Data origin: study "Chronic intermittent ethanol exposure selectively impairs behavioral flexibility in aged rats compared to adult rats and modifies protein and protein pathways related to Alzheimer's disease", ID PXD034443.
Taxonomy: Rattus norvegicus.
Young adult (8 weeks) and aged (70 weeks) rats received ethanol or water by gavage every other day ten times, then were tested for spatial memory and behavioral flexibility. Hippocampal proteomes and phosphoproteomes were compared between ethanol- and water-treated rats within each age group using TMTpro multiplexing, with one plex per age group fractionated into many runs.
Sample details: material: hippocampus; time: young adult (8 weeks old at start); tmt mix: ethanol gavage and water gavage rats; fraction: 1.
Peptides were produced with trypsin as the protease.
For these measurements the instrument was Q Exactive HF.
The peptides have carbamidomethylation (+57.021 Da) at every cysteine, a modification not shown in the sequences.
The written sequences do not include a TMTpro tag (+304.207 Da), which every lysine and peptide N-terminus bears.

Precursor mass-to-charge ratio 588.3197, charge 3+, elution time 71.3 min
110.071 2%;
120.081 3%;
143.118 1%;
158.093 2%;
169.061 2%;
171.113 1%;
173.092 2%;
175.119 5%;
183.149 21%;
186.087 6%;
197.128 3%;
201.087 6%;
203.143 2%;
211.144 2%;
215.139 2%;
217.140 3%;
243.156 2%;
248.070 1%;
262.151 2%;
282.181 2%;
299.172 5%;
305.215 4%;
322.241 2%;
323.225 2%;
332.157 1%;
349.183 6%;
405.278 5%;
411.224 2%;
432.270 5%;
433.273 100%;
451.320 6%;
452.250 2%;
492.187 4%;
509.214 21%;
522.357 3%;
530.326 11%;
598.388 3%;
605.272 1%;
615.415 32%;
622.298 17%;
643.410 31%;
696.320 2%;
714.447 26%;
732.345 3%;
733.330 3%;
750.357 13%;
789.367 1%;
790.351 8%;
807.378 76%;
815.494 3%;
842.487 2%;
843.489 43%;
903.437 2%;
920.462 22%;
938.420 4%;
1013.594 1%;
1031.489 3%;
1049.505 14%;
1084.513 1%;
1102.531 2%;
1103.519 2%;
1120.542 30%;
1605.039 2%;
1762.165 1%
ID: QPIAEIGQICSSR (prob. 0.99)
PTMs: only the fixed ones
Elemental formula: C68[13C]7H128N20[15N]2O24S
Monoisotopic mass: 1761.9368 Da
Bond coverage: 12 of 12
Protein's organism: Rattus norvegicus
Assigned peaks: 143.118 int IG-CO; 158.093 y1-NH3; 171.113 int IG; 173.092 int AE-CO; 175.119 y1; 183.149 int PI-CO; 186.087 int GQ; 201.087 int AE; 211.144 int PI; 248.070 int CS; 262.151 y2; 282.181 int PIA; 299.172 int IGQ; 305.215 whole tag; 332.157 y3-NH3; 349.183 y3; 405.278 a1; 411.224 int PIAE; 433.273 b1; 492.187 y4-NH3; 509.214 y4; 530.326 b2; 605.272 y5-NH3; 615.415 a3; 622.298 y5; 643.410 b3; 714.447 b4; 732.345 y6-H2O; 733.330 y6-NH3; 750.357 y6; 789.367 y7-H2O; 790.351 y7-NH3; 807.378 y7; 815.494 a5; 843.489 b5; 903.437 y8-NH3; 920.462 y8; 1013.594 b7; 1031.489 y9-H2O; 1049.505 y9; 1102.531 y10-H2O; 1103.519 y10-NH3; 1120.542 y10